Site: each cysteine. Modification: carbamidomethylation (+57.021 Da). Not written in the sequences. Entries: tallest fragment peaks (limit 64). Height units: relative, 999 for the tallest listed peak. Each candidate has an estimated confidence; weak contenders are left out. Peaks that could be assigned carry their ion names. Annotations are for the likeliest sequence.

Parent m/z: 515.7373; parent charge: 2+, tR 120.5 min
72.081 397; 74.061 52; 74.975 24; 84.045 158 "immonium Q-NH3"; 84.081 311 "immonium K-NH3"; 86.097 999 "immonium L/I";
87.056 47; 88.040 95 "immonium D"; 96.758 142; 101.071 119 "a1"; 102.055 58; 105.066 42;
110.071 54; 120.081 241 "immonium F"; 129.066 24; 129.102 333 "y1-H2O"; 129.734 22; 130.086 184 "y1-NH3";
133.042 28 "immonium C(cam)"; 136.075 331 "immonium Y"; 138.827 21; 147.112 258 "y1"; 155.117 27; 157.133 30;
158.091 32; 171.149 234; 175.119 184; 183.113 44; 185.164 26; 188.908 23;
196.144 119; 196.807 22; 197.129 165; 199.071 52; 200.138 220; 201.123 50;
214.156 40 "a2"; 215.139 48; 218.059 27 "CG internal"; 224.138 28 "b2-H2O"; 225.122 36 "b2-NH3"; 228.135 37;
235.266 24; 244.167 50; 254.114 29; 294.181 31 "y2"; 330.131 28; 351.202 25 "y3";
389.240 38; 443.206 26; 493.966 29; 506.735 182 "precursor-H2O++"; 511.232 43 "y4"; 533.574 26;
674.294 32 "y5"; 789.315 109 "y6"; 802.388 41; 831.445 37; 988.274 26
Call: QLDYCGFK
Conf.: 0.99
Other possibilities: none close
Precursor mass error: +1.0 ppm
Share of listed intensity explained: 59%
Bond coverage: 6 of 7
From protein: Uncharacterized protein (TRIADDRAFT_62300, B3SDE4)
Order not shown by the fragments: Q1-L2

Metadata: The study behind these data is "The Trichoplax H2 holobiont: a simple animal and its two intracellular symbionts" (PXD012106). Species: Trichoplax sp. H2. Sample details: material: whole animals. Protease: trypsin. The measurements used Q Exactive as the mass spectrometer and HCD for fragmentation.